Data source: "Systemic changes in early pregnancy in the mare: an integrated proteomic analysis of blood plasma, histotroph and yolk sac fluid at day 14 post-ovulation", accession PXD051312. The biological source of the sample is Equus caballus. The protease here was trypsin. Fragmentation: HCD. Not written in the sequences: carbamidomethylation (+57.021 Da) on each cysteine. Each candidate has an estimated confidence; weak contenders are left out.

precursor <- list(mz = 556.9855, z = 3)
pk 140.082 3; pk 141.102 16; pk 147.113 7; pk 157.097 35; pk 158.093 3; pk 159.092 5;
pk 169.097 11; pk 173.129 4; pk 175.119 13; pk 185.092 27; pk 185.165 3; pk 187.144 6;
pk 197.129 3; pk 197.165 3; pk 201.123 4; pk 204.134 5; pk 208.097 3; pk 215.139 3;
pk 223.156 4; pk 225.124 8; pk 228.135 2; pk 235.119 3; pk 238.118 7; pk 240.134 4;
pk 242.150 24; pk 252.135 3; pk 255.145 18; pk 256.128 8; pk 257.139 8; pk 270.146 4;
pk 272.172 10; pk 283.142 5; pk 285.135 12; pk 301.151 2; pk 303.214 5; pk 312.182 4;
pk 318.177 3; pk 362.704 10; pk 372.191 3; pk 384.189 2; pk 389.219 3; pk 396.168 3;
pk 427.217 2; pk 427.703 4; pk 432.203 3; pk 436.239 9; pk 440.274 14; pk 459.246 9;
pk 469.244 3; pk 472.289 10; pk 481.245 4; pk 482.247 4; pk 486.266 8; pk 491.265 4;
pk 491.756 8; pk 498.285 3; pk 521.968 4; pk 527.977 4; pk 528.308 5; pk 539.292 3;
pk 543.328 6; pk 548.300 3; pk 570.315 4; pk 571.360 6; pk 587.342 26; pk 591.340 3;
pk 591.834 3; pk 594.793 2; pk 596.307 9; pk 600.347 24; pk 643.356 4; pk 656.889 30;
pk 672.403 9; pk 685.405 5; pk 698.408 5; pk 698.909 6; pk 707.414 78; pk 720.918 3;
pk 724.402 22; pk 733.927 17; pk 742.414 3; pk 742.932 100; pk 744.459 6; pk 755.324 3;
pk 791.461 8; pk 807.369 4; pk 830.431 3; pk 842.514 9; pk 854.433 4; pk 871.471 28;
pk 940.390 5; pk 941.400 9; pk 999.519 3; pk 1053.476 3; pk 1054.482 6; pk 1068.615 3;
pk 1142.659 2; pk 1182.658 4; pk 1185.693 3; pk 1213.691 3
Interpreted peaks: {"175.119": "y1", "272.172": "y2", "472.289": "y4", "571.360": "y5", "672.403": "y6", "842.514": "y8", "543.328": "y10²⁺", "600.347": "y11²⁺", "656.889": "y12²⁺", "707.414": "y13²⁺", "742.932": "y14²⁺", "791.461": "y15²⁺", "527.977": "y15³⁺", "185.092": "b2", "256.128": "b3", "158.093": "y1-NH3", "255.145": "y2-NH3", "1068.615": "y10-NH3", "1182.658": "y11-NH3", "591.340": "y11-H2O²⁺", "591.834": "y11-NH3²⁺", "698.408": "y13-H2O²⁺", "733.927": "y14-H2O²⁺", "238.118": "b3-H2O", "157.097": "a2", "228.135": "a3", "141.102": "internal PA-CO", "169.097": "internal PA", "173.129": "internal TV-CO", "187.144": "internal TL-CO", "197.129": "internal TL-H2O", "201.123": "internal TV", "215.139": "internal TL", "252.135": "internal PAT-H2O", "270.146": "internal PAT", "528.308": "y15³⁺ iso1", "698.909": "y13-H2O²⁺ iso1"}
Hits:
- SPATLNSRVATVSLPR (0.99)
PTMs: none
Chemical formula: C71H125N23O23
Share of listed intensity explained: 58%
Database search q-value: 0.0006